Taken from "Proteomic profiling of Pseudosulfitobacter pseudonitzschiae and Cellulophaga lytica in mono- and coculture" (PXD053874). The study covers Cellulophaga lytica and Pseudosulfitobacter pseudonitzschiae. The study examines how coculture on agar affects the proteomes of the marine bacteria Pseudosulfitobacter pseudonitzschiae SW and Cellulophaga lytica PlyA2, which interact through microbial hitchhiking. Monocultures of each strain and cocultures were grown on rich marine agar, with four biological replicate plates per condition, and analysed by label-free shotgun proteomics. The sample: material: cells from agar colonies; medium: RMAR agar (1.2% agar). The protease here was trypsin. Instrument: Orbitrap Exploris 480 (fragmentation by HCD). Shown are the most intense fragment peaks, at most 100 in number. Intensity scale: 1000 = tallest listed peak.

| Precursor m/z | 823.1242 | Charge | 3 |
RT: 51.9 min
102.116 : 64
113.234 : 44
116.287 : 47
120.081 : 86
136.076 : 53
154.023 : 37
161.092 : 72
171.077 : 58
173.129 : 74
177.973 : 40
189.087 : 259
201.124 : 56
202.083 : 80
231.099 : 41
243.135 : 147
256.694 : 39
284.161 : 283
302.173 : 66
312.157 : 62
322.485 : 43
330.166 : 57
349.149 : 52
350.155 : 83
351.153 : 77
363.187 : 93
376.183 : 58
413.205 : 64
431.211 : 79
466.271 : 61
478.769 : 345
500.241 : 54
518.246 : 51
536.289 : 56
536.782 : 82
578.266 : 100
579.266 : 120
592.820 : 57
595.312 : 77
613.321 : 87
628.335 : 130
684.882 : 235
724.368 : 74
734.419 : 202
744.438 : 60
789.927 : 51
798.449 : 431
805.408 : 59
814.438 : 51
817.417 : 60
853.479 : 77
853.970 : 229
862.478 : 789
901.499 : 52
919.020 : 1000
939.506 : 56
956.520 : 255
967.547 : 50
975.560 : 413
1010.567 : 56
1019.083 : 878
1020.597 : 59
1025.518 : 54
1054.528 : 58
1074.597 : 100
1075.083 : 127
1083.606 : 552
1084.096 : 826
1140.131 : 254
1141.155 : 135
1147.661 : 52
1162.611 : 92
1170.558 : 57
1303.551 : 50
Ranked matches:
1. TSLESLLQQVIAIDPDRQTALR: confident
Modified residues: none
Molecular formula: C106H183N31O36
Error: +2.7 ppm
Backbone bonds with an ion: 14 of 21
Fragment assignments:
mz,ion
161.09,a2
171.08,b2-H2O
173.13,int SL-CO
189.09,b2
201.12,int SL
243.14,int LE
284.16,b3-H2O
302.17,b3
312.16,int SLE-H2O
330.17,int SLE
413.21,b4-H2O
431.21,b4
478.77,y8 2+
500.24,b5-H2O
518.25,b5
536.29,y9 2+
592.82,y10 2+
613.32,b6-H2O
628.34,y11 2+
684.88,y12 2+
734.42,y13 2+
744.44,y6
789.93,y14-NH3 2+
798.45,y14 2+
853.48,y15-H2O 2+
853.97,y15-NH3 2+
862.48,y15 2+
919.02,y16 2+
939.51,y8-NH3
956.52,y8
975.56,y17 2+
1010.57,y18-NH3 2+
1019.08,y18 2+
1054.53,y9-NH3
1074.60,y19-H2O 2+
1075.08,y19-NH3 2+
1083.61,y19 2+
1140.13,y20 2+